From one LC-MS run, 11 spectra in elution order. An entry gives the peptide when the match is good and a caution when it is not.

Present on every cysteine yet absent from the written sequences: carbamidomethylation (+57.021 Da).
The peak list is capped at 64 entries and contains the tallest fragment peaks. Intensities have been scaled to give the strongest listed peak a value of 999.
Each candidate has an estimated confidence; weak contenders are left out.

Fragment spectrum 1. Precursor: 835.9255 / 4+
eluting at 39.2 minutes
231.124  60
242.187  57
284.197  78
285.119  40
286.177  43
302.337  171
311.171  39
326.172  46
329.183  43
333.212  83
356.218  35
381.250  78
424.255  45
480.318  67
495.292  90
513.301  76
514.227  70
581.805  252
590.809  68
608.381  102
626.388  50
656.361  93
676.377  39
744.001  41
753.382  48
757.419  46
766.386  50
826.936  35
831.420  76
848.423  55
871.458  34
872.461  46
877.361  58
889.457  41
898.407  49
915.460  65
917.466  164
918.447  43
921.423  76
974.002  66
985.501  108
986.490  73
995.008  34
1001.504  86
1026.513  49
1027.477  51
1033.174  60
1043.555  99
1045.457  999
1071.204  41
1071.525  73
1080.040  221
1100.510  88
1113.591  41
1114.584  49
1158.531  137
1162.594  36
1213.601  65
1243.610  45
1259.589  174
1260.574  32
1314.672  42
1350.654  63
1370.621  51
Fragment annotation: y3 at 333.21 | y6 at 676.38 | y8 at 848.42 | y9 at 985.50 | y10 at 1100.51 | y11 at 1213.60 | y12 at 1350.65 | y16²⁺ at 917.47 | y17²⁺ at 974.00 | y19²⁺ at 1080.04 | y23³⁺ at 889.46 | y27³⁺ at 1033.17 | b2 at 242.19 | b8 at 915.46 | b9 at 1043.56 | b10²⁺ at 590.81 | b13²⁺ at 753.38 | b17²⁺ at 995.01 | y8-NH3 at 831.42 | y19-NH3²⁺ at 1071.53 | b4-NH3 at 514.23 | b9-NH3 at 1026.51 | b10-H2O at 1162.59 | b10-H2O²⁺ at 581.81 | b17-NH3²⁺ at 986.49 | internal PDI at 326.17
Rank 1: KLCEAALEKHPDIPICIHLDHGDTLESVK isolated at M+2
Chance of being right: 99%
Close rivals: none in contention
Molecular formula: C145H236N40O46S2 | Bonds covered: 14 of 28

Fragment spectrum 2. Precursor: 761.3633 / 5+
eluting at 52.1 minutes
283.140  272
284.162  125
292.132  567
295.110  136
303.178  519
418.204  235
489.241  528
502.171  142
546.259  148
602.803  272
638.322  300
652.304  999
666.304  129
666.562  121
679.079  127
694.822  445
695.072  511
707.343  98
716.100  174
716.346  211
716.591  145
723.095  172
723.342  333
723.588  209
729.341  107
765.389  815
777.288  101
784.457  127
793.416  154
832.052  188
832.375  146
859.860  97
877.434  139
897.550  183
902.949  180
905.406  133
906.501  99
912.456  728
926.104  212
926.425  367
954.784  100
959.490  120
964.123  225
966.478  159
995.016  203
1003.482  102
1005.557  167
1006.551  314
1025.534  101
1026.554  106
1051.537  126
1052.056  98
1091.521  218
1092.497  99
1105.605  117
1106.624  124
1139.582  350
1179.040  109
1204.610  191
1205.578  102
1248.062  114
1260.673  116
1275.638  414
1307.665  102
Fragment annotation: y3 at 303.18 | y4 at 418.20 | y5 at 489.24 | y6 at 652.30 | y7 at 765.39 | y8 at 912.46 | y9 at 1025.53 | y10 at 1139.58 | y12 at 1307.67 | b2 at 295.11 | b6 at 777.29 | b14²⁺ at 859.86 | b20²⁺ at 1179.04 | b21³⁺ at 832.05 | internal PAN at 283.14
Rank 1: FM[+15.9949]HSEEKPDTELEEFAHLGIHPANIFLYADGAR isolated at M+2
Chance of being right: 90%
Close rivals: none in contention
Molecular formula: C171H250N44O53S | Bonds covered: 13 of 32

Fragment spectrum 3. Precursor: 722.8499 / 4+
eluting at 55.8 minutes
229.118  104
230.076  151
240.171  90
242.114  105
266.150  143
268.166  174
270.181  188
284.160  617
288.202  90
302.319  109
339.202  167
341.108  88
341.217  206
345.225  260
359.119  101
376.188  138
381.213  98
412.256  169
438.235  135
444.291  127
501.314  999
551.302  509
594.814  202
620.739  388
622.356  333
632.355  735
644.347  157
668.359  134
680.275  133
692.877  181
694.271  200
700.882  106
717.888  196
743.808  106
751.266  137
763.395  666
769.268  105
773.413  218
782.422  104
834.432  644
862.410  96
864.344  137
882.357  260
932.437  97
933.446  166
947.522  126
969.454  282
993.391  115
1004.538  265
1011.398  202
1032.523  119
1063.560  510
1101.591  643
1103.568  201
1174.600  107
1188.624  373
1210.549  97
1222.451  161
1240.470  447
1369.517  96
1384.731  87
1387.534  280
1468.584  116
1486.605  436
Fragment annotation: y2 at 288.20 | y3 at 345.23 | y4 at 444.29 | y5 at 501.31 | y6 at 632.36 | y7 at 763.40 | y8 at 834.43 | y9 at 947.52 | y10 at 1004.54 | y11 at 1101.59 | y11²⁺ at 551.30 | y12 at 1188.62 | y12²⁺ at 594.81 | y13²⁺ at 644.35 | b7 at 769.27 | b8 at 882.36 | b9 at 1011.40 | b12 at 1240.47 | b12²⁺ at 620.74 | b13 at 1387.53 | b13²⁺ at 694.27 | b14 at 1486.61 | b14²⁺ at 743.81 | b7-H2O at 751.27 | b8-H2O at 864.34 | b9-H2O at 993.39 | b12-H2O at 1222.45 | b13-H2O at 1369.52 | b14-H2O at 1468.58 | internal GGD at 230.08 | internal SPG at 242.11 | internal VSP-H2O at 266.15 | internal PGL at 268.17 | internal VGL at 270.18 | internal VSP at 284.16 | internal PGLA at 339.20 | internal EGGD at 359.12
Rank 1: EGGPHCMLEGGDFVP[+15.9949]VSPGLAMMGVGLR isolated at M+2
Chance of being right: 90%
Close rivals: none in contention
Molecular formula: C123H196N34O38S4 | Bonds covered: 18 of 27

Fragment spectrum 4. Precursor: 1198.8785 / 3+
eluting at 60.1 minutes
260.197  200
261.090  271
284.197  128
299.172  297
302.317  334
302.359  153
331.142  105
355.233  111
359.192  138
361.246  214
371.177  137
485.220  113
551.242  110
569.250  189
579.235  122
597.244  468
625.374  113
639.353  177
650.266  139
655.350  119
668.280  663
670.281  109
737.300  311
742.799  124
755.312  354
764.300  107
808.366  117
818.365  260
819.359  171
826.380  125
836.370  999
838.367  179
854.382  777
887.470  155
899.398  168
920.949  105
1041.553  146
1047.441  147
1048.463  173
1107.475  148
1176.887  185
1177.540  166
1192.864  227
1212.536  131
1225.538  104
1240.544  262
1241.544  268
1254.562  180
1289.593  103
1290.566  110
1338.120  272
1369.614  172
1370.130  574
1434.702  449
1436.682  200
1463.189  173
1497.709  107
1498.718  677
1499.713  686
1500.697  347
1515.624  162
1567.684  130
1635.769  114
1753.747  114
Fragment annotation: y2 at 260.20 | y3 at 361.25 | y5 at 655.35 | y12 at 1498.72 | y13 at 1635.77 | y23²⁺ at 1370.13 | y25²⁺ at 1463.19 | b2 at 261.09 | b5 at 597.24 | b6 at 668.28 | b7 at 755.31 | b8 at 854.38 | b12²⁺ at 670.28 | b16 at 1753.75 | y23-CH4SO²⁺ at 1338.12 | b5-H2O at 579.24 | b6-H2O at 650.27 | b7-H2O at 737.30 | b8-H2O at 836.37 | a5 at 569.25 | internal MAQ at 331.14 | internal PCI at 371.18 | y12 isotope at 1499.71
Rank 1: EMAQHASVPCIN[+0.9840]ALDDFGHPLQMVCDFM[+15.9949]TIK isolated at M+2
Chance of being right: 45%
Close rivals: EMAQHASVPCINALDDFGHPLQM[+15.9949]VCDFMTIK isolated at M+3 (40%)
Species: Giardia duodenalis

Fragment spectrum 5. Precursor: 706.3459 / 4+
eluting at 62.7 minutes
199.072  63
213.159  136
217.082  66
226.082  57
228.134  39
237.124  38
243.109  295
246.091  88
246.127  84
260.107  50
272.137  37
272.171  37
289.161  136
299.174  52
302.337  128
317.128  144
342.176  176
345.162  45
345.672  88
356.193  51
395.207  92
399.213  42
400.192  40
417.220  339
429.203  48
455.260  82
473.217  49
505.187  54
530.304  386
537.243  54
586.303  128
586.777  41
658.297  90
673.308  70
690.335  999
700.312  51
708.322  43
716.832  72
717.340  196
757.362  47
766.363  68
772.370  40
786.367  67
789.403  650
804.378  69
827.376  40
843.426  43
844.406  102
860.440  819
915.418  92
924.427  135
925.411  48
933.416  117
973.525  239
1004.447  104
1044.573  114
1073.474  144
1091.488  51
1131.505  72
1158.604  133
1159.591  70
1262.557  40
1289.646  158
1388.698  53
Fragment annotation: y2 at 289.16 | y3 at 417.22 | y4 at 530.30 | y5 at 690.34 | y5²⁺ at 345.67 | y6 at 789.40 | y6²⁺ at 395.21 | y7 at 860.44 | y8 at 973.53 | y10 at 1158.60 | y11 at 1289.65 | b2 at 213.16 | b5 at 455.26 | b6 at 586.30 | b7 at 717.34 | b8 at 804.38 | b9 at 933.42 | b10 at 1004.45 | b11 at 1091.49 | y2-NH3 at 272.14 | y3-H2O at 399.21 | y3-NH3 at 400.19 | y5-NH3 at 673.31 | y6-NH3 at 772.37 | b7-NH3 at 700.31 | b8-H2O at 786.37 | b11-H2O at 1073.47 | internal SE-H2O at 199.07 | internal SE at 217.08 | internal QV at 228.13 | internal NQ at 243.11 | internal MN at 246.09 | internal QM at 260.11 | internal NAL at 299.17 | internal GQM at 317.13 | internal VNQ at 342.18 | internal IQN at 356.19 | internal NQVM at 473.22
Rank 1: VLGGQMMSEASVNQVMNALAVCIQNR isolated at M+2
Chance of being right: 99%
Close rivals: none in contention
Molecular formula: C115H198N36O38S4 | Bonds covered: 17 of 25

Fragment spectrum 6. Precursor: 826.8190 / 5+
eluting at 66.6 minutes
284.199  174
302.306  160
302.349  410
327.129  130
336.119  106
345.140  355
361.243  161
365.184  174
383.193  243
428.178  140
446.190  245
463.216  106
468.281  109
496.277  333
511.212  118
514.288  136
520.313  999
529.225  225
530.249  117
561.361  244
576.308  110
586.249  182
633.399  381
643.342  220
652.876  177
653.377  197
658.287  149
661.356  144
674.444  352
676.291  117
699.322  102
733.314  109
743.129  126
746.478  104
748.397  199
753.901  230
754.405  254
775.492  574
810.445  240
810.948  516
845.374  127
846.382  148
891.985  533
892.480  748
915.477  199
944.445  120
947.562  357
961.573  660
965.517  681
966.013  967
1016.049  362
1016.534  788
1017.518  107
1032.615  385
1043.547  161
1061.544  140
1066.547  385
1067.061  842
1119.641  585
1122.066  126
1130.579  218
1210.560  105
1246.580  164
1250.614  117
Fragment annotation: y4 at 520.31 | y5 at 633.40 | y6 at 746.48 | y8 at 947.56 | y20²⁺ at 1043.55 | b3 at 284.20 | b5 at 576.31
Rank 1: LVAYEVNTTYGDFQMTPLMLAAEHGSTAAVSNLLPYLK isolated at M+1
Chance of being right: 55%
Close rivals: LVAYEVN[+0.9840]TTYGDFQMTPLMLAAEHGSTAAVSNLLPYLK (5%)

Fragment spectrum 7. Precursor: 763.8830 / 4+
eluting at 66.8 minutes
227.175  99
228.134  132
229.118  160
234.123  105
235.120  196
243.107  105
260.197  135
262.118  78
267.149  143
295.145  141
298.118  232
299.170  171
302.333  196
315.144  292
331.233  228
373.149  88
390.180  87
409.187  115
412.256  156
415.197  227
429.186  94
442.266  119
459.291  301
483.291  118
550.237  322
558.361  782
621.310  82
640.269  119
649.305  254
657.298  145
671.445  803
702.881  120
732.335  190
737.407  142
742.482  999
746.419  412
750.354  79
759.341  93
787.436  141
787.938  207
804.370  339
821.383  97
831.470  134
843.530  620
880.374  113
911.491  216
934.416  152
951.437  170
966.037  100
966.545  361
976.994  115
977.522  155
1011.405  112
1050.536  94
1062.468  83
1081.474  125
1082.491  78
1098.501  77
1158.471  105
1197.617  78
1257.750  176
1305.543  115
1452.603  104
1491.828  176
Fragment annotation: y2 at 260.20 | y3 at 331.23 | y4 at 459.29 | y5 at 558.36 | y6 at 671.45 | y7 at 742.48 | y8 at 843.53 | y15 at 1491.83 | y15²⁺ at 746.42 | y17²⁺ at 831.47 | y18²⁺ at 911.49 | y20²⁺ at 1050.54 | y22²⁺ at 1197.62 | b2 at 229.12 | b3 at 415.20 | b5 at 657.30 | b6 at 804.37 | b7 at 951.44 | b8 at 1098.50 | y4-NH3 at 442.27 | y15-H2O²⁺ at 737.41 | b5-NH3 at 640.27 | b7-NH3 at 934.42 | b8-NH3 at 1081.47 | internal VQ at 228.13 | internal NF-CO at 234.12 | internal PH at 235.12 | internal QN at 243.11 | internal NF at 262.12 | internal FF-CO at 267.15 | internal FF at 295.15 | internal VQA at 299.17 | internal WQ at 315.14 | internal QNF at 390.18 | internal NFF at 409.19 | internal AIVQ at 412.26 | internal WQN at 429.19 | internal PHGSGN at 550.24
Rank 1: DLWQNFFFMCGIPHGSGNVTAIVQALK isolated at M+2
Chance of being right: 99%
Close rivals: none in contention
Molecular formula: C140H208N36O37S2 | Bonds covered: 16 of 26 | Species: Giardia duodenalis

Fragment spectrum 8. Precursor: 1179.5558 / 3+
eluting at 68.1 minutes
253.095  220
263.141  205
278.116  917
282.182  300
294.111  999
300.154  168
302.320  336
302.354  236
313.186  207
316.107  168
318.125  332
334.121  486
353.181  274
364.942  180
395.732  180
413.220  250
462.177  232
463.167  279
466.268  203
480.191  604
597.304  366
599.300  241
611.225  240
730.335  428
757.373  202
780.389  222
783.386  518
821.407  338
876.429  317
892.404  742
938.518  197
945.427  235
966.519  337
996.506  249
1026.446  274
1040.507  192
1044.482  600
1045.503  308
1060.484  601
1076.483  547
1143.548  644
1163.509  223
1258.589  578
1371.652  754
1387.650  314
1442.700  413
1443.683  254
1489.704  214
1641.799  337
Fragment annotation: y2 at 294.11 | y3 at 480.19 | y4 at 611.23 | y7 at 892.40 | y9 at 1076.48 | y10 at 1163.51 | b6 at 730.34 | b8 at 945.43 | b9 at 1044.48 | b10 at 1143.55 | b11 at 1258.59 | b12 at 1371.65 | b13 at 1442.70 | b15 at 1641.80 | b15²⁺ at 821.41 | y3-H2O at 462.18 | y3-NH3 at 463.17 | internal PAL at 282.18 | internal DIA at 300.15 | internal NVV at 313.19 | internal MW at 318.13 | internal WM[+15.9949] at 334.12 | internal PSPA at 353.18 | internal PALM at 413.22 | internal PSPAL at 466.27 | internal PSPALM at 597.30 | internal PALMW at 599.30
Rank 1: HFNMTVTNVVDIAQAMLAQNSSSPSPALMWM[+15.9949]Q isolated at M+1
Chance of being right: 85%
Close rivals: none in contention
Molecular formula: C152H239N41O48S4 | Bonds covered: 14 of 31

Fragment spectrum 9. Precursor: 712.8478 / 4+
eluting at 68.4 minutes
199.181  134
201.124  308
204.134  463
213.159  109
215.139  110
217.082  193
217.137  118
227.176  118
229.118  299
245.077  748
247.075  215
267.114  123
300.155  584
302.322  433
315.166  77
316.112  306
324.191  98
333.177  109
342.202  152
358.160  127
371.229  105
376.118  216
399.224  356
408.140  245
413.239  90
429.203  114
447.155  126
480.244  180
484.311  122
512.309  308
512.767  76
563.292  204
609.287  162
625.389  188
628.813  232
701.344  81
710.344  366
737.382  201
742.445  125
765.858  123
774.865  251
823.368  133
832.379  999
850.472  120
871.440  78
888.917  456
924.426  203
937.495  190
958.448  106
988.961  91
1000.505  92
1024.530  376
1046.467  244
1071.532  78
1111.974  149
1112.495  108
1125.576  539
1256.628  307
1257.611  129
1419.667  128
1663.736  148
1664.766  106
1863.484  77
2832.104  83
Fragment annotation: y2 at 204.13 | y3 at 333.18 | y4 at 480.24 | y5 at 609.29 | y6 at 737.38 | y7 at 850.47 | y8 at 937.50 | y9 at 1024.53 | y9²⁺ at 512.77 | y10 at 1125.58 | y10²⁺ at 563.29 | y11 at 1256.63 | y11²⁺ at 628.81 | y12 at 1419.67 | y12²⁺ at 710.34 | y13²⁺ at 774.87 | y14 at 1663.74 | y14²⁺ at 832.38 | y15²⁺ at 888.92 | y17²⁺ at 988.96 | y18²⁺ at 1046.47 | b3 at 300.16 | b4 at 399.22 | b5 at 512.31 | b6 at 625.39 | b9 at 1000.51 | b10 at 1071.53 | y3-H2O at 315.17 | y12-H2O²⁺ at 701.34 | y13-H2O²⁺ at 765.86 | y14-H2O²⁺ at 823.37 | a4 at 371.23 | a5 at 484.31 | internal LL-CO at 199.18 | internal SL at 201.12 | internal VL at 213.16 | internal DE-CO at 217.08 | internal LL at 227.18 | internal EV at 229.12 | internal DE at 245.08 | internal MD at 247.08 | internal DEA at 316.11 | internal IEV-H2O at 324.19 | internal IEV at 342.20 | internal IDE at 358.16 | internal MDE at 376.12 | internal DEY at 408.14 | internal MDEA at 447.16
Rank 1: GIEVLLMDEAIDEYMTSSLKEFEGK isolated at M+1
Chance of being right: 99%
Close rivals: none in contention
Molecular formula: C125H199N27O44S2 | Bonds covered: 21 of 24 | Species: Giardia duodenalis

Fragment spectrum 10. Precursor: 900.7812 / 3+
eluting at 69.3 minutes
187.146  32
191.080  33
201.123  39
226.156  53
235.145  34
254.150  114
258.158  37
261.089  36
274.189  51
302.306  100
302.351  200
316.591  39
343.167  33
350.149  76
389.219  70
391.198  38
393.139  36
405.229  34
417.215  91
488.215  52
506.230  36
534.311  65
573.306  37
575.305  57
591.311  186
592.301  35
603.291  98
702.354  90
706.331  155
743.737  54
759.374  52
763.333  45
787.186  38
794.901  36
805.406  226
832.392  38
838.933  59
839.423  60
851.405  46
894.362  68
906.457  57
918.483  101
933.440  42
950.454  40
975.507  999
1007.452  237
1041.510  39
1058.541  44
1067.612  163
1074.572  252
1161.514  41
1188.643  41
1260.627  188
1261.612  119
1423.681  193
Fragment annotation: y2 at 274.19 | y3 at 405.23 | y4 at 591.31 | y5 at 706.33 | y6 at 805.41 | y7 at 918.48 | y8 at 975.51 | y9 at 1074.57 | b3 at 391.20 | b4 at 506.23 | b6 at 763.33 | b7 at 894.36 | b8 at 1007.45 | b10 at 1161.51 | b12 at 1423.68 | b4-H2O at 488.22 | a2 at 235.15 | internal PGV at 254.15 | internal EM at 261.09 | internal PGVY at 417.22
Rank 1: YVQDQEMIPGVYW[+15.9949]VGIVDWMVR isolated at M+1
Chance of being right: 40%
Close rivals: YVQDQEM[+15.9949]IPGVYWVGIVDWMVR isolated at M+1 (40%); YVQDQEMIP[+15.9949]GVYWVGIVDWMVR isolated at M+1 (10%)

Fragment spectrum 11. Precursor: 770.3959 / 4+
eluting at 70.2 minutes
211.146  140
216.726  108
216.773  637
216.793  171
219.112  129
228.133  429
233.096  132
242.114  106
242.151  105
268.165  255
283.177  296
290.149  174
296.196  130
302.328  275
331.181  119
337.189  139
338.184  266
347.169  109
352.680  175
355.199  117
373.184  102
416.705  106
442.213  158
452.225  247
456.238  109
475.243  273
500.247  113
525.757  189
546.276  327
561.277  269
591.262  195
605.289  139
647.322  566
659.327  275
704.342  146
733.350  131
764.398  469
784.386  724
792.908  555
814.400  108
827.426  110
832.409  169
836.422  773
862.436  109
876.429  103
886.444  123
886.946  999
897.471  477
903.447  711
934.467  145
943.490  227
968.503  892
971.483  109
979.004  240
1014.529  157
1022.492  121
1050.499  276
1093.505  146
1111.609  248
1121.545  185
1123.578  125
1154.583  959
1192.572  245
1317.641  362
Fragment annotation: y2 at 338.18 | y3 at 475.24 | y4 at 546.28 | y5 at 647.32 | y6 at 784.39 | y7 at 897.47 | y8 at 968.50 | y9 at 1154.58 | y10 at 1317.64 | y10²⁺ at 659.33 | y12²⁺ at 764.40 | y13²⁺ at 792.91 | y14²⁺ at 836.42 | y15²⁺ at 886.95 | y16²⁺ at 943.49 | y17²⁺ at 979.00 | y18²⁺ at 1014.53 | y20²⁺ at 1123.58 | b3 at 228.13 | b6 at 591.26 | b7 at 704.34 | b8 at 832.41 | b9 at 903.45 | b10 at 1050.50 | b11 at 1121.55 | b12 at 1192.57 | y14-H2O²⁺ at 827.43 | y16-H2O²⁺ at 934.47 | b5-H2O at 442.21 | b8-H2O at 814.40 | internal AF at 219.11 | internal MT at 233.10 | internal SGP at 242.11 | internal IQ at 242.15 | internal GPL at 268.17 | internal AFA at 290.15 | internal QAF at 347.17 | internal SGPL at 355.20
Rank 1: VAGMTMIQAFAALTSGPLYWALHTAHYR isolated at M+1
Chance of being right: 99%
Close rivals: none in contention
Molecular formula: C142H213N37O36S2 | Bonds covered: 21 of 27

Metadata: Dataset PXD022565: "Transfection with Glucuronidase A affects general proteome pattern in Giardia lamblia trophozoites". Derived from Giardia duodenalis assemblage B. The study tests how stable transfection with a plasmid expressing a foreign gene (E. coli glucuronidase A, GusA, with a puromycin resistance marker) changes the whole proteome of Giardia lamblia WBC6 trophozoites. Untransfected and GusA-transfected trophozoites were compared by label-free shotgun proteomics with three biological replicates each and three repeat injections. Sample conditions: strain: WBC6; material: trophozoites; genotype: wild type (untransfected); medium: modified TYI-S-33. Proteins were digested with trypsin. The spectra come from Q Exactive HF, and fragmentation was by HCD.